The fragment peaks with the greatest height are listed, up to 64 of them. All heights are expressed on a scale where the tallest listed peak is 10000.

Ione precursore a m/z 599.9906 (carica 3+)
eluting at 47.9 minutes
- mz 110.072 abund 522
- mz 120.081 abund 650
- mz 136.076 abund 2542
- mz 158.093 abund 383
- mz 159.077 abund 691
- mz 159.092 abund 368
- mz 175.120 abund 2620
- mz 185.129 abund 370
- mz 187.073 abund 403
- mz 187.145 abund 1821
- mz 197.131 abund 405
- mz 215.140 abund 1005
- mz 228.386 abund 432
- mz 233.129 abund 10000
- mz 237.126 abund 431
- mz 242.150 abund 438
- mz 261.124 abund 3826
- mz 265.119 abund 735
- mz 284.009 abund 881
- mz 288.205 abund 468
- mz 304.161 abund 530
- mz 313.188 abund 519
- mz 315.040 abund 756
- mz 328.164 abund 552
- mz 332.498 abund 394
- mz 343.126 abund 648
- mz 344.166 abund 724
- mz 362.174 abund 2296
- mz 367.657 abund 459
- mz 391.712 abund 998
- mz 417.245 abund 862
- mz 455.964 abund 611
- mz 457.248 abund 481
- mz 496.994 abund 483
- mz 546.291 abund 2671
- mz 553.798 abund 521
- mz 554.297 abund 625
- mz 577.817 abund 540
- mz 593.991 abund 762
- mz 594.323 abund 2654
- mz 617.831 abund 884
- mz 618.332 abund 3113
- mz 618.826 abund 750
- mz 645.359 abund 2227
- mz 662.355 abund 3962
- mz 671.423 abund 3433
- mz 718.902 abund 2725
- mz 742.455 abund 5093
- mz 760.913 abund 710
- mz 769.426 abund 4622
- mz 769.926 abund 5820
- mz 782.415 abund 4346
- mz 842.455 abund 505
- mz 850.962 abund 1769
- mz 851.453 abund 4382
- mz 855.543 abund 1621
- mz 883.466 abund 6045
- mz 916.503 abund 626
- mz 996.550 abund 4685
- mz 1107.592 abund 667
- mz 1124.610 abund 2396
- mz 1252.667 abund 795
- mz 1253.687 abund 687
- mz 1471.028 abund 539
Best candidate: PYTLAQQLTHVELER
Certainty: 0.99
Molecular formula: C80H128N22O25 | Calculated mass: 1796.9421 Da | Explained intensity: 77%
Assigned peaks: H immonium = 110.072, Y immonium = 136.076, y1-NH3 = 158.093, y1 = 175.120, int. LA = 185.129, int. TL-CO = 187.145, int. TL-H2O = 197.131, int. TL = 215.140, a2 = 233.129, int. YT-CO = 237.126, int. QL = 242.150, b2 = 261.124, int. YT = 265.119, y2 = 304.161, int. LAQ = 313.188, int. AQQ = 328.164, b3-H2O = 344.166, b3 = 362.174, y6++ = 391.712, y3 = 417.245, b4-H2O = 457.248, b5 = 546.291, y9-H2O++ = 553.798, y9-NH3++ = 554.297, precursor-H2O+++ = 593.991, precursor-NH3+++ = 594.323, b11-H2O++ = 617.831, b11-NH3++ = 618.332, y5 = 645.359, y11++ = 662.355, y12++ = 718.902, y13-NH3++ = 760.913, y13++ = 769.426, y13++ iso1 = 769.926, y6 = 782.415, y14-NH3++ = 842.455, y14++ = 850.962, y7 = 883.466, y8 = 996.550, y9-NH3 = 1107.592, y9 = 1124.610, b11 = 1252.667

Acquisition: Sampled organism(s): Homo sapiens. The fragmentation method was HCD.